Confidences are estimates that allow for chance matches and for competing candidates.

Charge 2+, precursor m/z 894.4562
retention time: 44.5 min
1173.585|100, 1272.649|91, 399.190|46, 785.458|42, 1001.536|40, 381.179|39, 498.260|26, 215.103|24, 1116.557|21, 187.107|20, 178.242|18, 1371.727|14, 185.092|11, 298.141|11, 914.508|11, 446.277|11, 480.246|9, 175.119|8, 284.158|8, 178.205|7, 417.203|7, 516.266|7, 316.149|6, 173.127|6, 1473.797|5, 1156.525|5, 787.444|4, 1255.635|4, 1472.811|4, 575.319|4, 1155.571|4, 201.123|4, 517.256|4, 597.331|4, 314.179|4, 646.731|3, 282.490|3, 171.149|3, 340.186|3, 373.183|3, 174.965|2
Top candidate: DVTTVVGDSEPIESALR
Probability: 99%
Modifications: none | Elemental formula: C75H126N20O30 | Protein: Uncharacterized protein (I4F81_006577, A0ACC3C238) | Location: 2-18 | Neutral mass: 1786.898 Da
Ions assigned: 175.119 = y1+ | 446.277 = y4+ | 575.319 = y5+ | 785.458 = y7+ | 914.508 = y8+ | 1001.536 = y9+ | 1116.557 = y10+ | 1173.585 = y11+ | 1272.649 = y12+ | 1371.727 = y13+ | 215.103 = b2+ | 316.149 = b3+ | 417.203 = b4+ | 516.266 = b5+ | 1155.571 = y11-H2O+ | 1255.635 = y12-NH3+ | 298.141 = b3-H2O+ | 399.190 = b4-H2O+ | 498.260 = b5-H2O+ | 597.331 = b6-H2O+ | 187.107 = a2+ | 201.123 = int(VT)

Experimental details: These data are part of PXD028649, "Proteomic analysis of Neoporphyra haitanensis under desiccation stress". The analysed material came from Pyropia haitanensis. Freeze-dried thalli lysed in SDT buffer, acetone-precipitated, trypsin-digested, desalted; peptides fractionated and analysed by nano-LC (Easy-nLC 1200, PepMap C18) MS/MS on an Orbitrap Fusion Lumos; label-free quantification. Recorded for this sample: material: thalli; treatment: desiccation to 5% relative water content. The peptides come from proteins digested with trypsin. The peptide ions were fragmented by HCD; the mass spectrometer was Orbitrap Fusion Lumos.